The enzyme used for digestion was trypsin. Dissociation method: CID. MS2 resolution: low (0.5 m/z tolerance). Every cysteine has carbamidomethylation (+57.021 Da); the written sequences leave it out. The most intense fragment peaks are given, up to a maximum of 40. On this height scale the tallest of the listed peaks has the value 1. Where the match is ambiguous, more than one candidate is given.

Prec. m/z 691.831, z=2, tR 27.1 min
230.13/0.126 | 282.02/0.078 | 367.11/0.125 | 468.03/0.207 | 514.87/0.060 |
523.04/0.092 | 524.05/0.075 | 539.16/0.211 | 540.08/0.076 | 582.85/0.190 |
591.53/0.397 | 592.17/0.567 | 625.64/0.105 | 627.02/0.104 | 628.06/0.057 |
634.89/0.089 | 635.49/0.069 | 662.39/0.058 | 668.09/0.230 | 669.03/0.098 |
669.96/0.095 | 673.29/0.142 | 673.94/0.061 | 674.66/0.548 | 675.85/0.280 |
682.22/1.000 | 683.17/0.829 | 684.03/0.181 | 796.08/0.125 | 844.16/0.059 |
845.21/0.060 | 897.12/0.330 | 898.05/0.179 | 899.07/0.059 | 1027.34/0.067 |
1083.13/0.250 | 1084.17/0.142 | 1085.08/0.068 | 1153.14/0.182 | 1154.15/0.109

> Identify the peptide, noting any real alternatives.
ISVGETQEATHPN
Assignment confidence: 0.99

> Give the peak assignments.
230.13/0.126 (y2) | 282.02/0.078 (b3-H2O) | 367.11/0.125 (y3) | 468.03/0.207 (y4 or b5-H2O) | 514.87/0.060 (unknown) |
523.04/0.092 (unknown) | 524.05/0.075 (unknown) | 539.16/0.211 (y5) | 540.08/0.076 (y5 13C) | 582.85/0.190 (y11-H2O 2+) |
591.53/0.397 (unknown) | 592.17/0.567 (y11 2+) | 625.64/0.105 (b12 2+) | 627.02/0.104 (unknown) | 628.06/0.057 (unknown) |
634.89/0.089 (unknown) | 635.49/0.069 (y12 2+) | 662.39/0.058 (unknown) | 668.09/0.230 (y6) | 669.03/0.098 (y6 13C) |
669.96/0.095 (unknown) | 673.29/0.142 (unknown) | 673.94/0.061 (unknown) | 674.66/0.548 (unknown) | 675.85/0.280 (unknown) |
682.22/1.000 (unknown) | 683.17/0.829 (unknown) | 684.03/0.181 (unknown) | 796.08/0.125 (y7) | 844.16/0.059 (b8) |
845.21/0.060 (unknown) | 897.12/0.330 (y8) | 898.05/0.179 (y8 13C) | 899.07/0.059 (unknown) | 1027.34/0.067 (unknown) |
1083.13/0.250 (y10) | 1084.17/0.142 (y10 13C) | 1085.08/0.068 (unknown) | 1153.14/0.182 (b11) | 1154.15/0.109 (b11 13C)

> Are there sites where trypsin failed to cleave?
No, none.

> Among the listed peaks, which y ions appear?
y2, y3, y5, y6, y7, y8, y10, y11 and y12.

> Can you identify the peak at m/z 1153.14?
m/z 1153.14 corresponds to b11, i.e. the first 11 residues (ISVGETQEATH), charge 1+.